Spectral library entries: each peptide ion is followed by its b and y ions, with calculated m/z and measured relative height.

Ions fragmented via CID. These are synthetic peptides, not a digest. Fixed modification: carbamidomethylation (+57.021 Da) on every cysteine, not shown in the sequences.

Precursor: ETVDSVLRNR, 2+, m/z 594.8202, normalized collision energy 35
[175.119,3] [y1+]
[231.098,1] [b2+]
[289.162,2] [y2+]
[329.211,1] [y5++]
[330.166,1] [b3+]
[372.727,100] [y6++]
[430.241,3] [y7++]
[445.193,3] [b4+]
[445.263,3] [y3+]
[479.775,11] [y8++]
[530.299,27] [y9++]
[532.225,1] [b5+]
[558.347,4] [y4+]
[657.415,2] [y5+]
[744.377,3] [b7+]
[744.448,3] [y6+]
[859.474,1] [y7+]
[900.479,2] [b8+]
[958.543,2] [y8+]
[1014.521,5] [b9+]

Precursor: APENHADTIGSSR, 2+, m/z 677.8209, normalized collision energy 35
[262.151,3] [y2+]
[298.140,2] [b3+]
[310.643,1] [b6++]
[310.672,1] [y6++]
[349.183,5] [y3+]
[368.156,1] [b7++]
[368.185,1] [y7++]
[406.204,27] [y4+]
[412.183,6] [b4+]
[472.233,17] [y9++]
[475.222,1] [b9++]
[503.733,8] [b10++]
[519.289,14] [y5+]
[529.255,52] [y10++]
[547.249,1] [b11++]
[549.242,26] [b5+]
[590.765,1] [b12++]
[593.776,31] [y11++]
[620.279,81] [b6+]
[620.336,81] [y6+]
[642.302,100] [y12++]
[735.306,77] [b7+]
[735.363,77] [y7+]
[806.400,83] [y8+]
[836.353,5] [b8+]
[943.459,35] [y9+]
[949.437,10] [b9+]
[1006.459,5] [b10+]
[1057.502,24] [y10+]
[1093.491,3] [b11+]
[1180.523,2] [b12+]
[1186.545,12] [y11+]
[1283.597,1] [y12+]

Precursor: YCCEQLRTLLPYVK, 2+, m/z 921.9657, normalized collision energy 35
[324.101,1] [b2+]
[409.245,2] [y3+]
[417.260,1] [y7++]
[484.132,2] [b3+]
[495.311,1] [y8++]
[505.713,1] [b7++]
[506.297,55] [y4+]
[556.237,1] [b8++]
[612.779,3] [b9++]
[613.174,3] [b4+]
[615.882,1] [y10++]
[619.381,6] [y5+]
[669.321,4] [b10++]
[680.403,1] [y11++]
[717.847,4] [b11++]
[732.465,3] [y6+]
[741.233,2] [b5+]
[799.379,6] [b12++]
[833.513,3] [y7+]
[840.434,5] [y13++]
[848.913,5] [b13++]
[854.317,2] [b6+]
[989.614,6] [y8+]
[1010.418,5] [b7+]
[1102.698,3] [y9+]
[1111.466,2] [b8+]
[1224.550,13] [b9+]
[1230.757,3] [y10+]
[1337.634,100] [b10+]
[1359.799,2] [y11+]
[1434.687,1] [b11+]
[1519.830,2] [y12+]
[1597.750,7] [b12+]
[1679.861,1] [y13+]
[1696.819,6] [b13+]

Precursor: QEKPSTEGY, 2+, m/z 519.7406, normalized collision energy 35
[182.081,56] [y1+]
[239.103,92] [y2+]
[242.132,1] [b4++]
[258.108,10] [b2+]
[285.648,1] [b5++]
[336.172,1] [b6++]
[368.145,35] [y3+]
[386.203,7] [b3+]
[400.693,14] [b7++]
[429.204,29] [b8++]
[455.711,1] [y8++]
[469.193,18] [y4+]
[483.256,1] [b4+]
[556.225,4] [y5+]
[570.288,3] [b5+]
[653.278,100] [y6+]
[671.336,7] [b6+]
[781.373,45] [y7+]
[800.378,25] [b7+]
[857.400,10] [b8+]
[910.415,2] [y8+]

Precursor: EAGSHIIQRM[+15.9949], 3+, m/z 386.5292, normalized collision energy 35
[166.053,1] [y1+]
[201.087,1] [b2+]
[225.610,4] [y3++]
[258.108,1] [b3+]
[282.152,7] [y4++]
[298.145,1] [b6++]
[322.154,6] [y2+]
[338.694,2] [y5++]
[354.687,1] [b7++]
[407.224,7] [y6++]
[418.717,1] [b8++]
[450.213,100] [y3+]
[479.250,76] [y8++]
[482.199,1] [b5+]
[496.767,1] [b9++]
[514.769,1] [y9++]
[563.297,3] [y4+]
[595.283,1] [b6+]
[676.381,1] [y5+]
[708.367,1] [b7+]

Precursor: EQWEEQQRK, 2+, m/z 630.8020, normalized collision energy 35
[258.108,27] [b2+]
[280.169,1] [y4++]
[303.214,22] [y2+]
[344.690,3] [y5++]
[409.212,12] [y6++]
[431.272,35] [y3+]
[444.188,32] [b3+]
[502.251,98] [y7++]
[557.749,67] [b8++]
[559.331,83] [y4+]
[566.281,70] [y8++]
[573.230,18] [b4+]
[688.374,100] [y5+]
[702.273,10] [b5+]
[817.416,88] [y6+]
[830.332,6] [b6+]
[958.390,2] [b7+]
[1003.496,98] [y7+]
[1114.491,30] [b8+]
[1131.554,2] [y8+]

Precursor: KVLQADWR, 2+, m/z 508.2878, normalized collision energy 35
[175.119,4] [y1+]
[228.171,5] [b2+]
[235.160,3] [b4++]
[274.135,2] [y4++]
[338.164,1] [y5++]
[341.255,4] [b3+]
[361.198,100] [y2+]
[394.706,5] [y6++]
[421.232,1] [b7++]
[444.240,94] [y7++]
[469.313,1] [b4+]
[476.225,16] [y3+]
[540.350,1] [b5+]
[547.262,27] [y4+]
[655.377,89] [b6+]
[675.321,22] [y5+]
[788.405,84] [y6+]
[841.457,3] [b7+]
[887.473,55] [y7+]

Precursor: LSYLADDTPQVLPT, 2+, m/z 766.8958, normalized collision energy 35
[217.118,8] [y2+]
[330.202,12] [y3+]
[364.187,1] [b3+]
[429.271,1] [y4+]
[477.271,2] [b4+]
[548.308,5] [b5+]
[557.329,1] [y5+]
[654.382,19] [y6+]
[663.335,4] [b6+]
[755.430,6] [y7+]
[778.362,4] [b7+]
[870.457,3] [y8+]
[879.409,13] [b8+]
[976.462,1] [b9+]
[985.484,9] [y9+]
[1056.521,4] [y10+]
[1104.521,3] [b10+]
[1169.605,2] [y11+]
[1203.589,34] [b11+]
[1316.673,100] [b12+]
[1332.668,1] [y12+]
[1413.726,1] [b13+]